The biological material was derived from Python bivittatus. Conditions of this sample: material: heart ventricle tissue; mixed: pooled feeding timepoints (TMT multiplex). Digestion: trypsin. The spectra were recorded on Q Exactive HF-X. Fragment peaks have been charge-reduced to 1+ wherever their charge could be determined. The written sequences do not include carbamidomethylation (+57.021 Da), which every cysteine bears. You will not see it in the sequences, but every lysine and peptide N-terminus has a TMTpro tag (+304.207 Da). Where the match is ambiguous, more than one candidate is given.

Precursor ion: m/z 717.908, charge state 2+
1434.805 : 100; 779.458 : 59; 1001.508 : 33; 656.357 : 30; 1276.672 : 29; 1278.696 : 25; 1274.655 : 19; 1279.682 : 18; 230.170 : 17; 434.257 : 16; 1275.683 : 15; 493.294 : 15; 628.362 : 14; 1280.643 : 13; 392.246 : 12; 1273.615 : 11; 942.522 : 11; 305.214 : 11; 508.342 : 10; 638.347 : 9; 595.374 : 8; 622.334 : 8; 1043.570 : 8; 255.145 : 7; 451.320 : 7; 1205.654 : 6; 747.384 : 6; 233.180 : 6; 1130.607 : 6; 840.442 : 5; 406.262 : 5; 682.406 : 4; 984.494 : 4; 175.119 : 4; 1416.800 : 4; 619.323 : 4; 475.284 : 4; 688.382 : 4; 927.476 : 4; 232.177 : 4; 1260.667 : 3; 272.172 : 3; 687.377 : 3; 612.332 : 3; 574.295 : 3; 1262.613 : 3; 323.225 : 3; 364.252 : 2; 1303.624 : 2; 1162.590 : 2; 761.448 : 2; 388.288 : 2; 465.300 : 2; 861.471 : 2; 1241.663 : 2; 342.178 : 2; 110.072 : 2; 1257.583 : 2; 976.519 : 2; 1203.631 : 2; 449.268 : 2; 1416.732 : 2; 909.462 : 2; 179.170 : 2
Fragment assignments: 1434.805 p; 779.458 y5; 656.357 b3; 493.294 b2; 628.362 a3; 392.246 b1; 942.522 y6; 305.214 whole tag; 508.342 y2; 638.347 b3-H2O; 595.374 y3; 1043.570 y7; 451.320 y1; 840.442 b5; 682.406 y4; 984.494 b7; 475.284 b2-H2O; 927.476 b6; 364.252 a1; 761.448 y5-H2O; 465.300 a2; 909.462 b6-H2O
Proposed sequence: STYPSSGK
Certainty: 0.99
Formula: C51[13C]14H105N11[15N]4O20; Monoisotopic mass: 1433.8011 Da; Intensity explained: 51%; Protein: alpha-glucosidase (LOC103065815, A0A9F3W0U2); Position in protein: 1468-1475; Order not fixed by the main ion series: none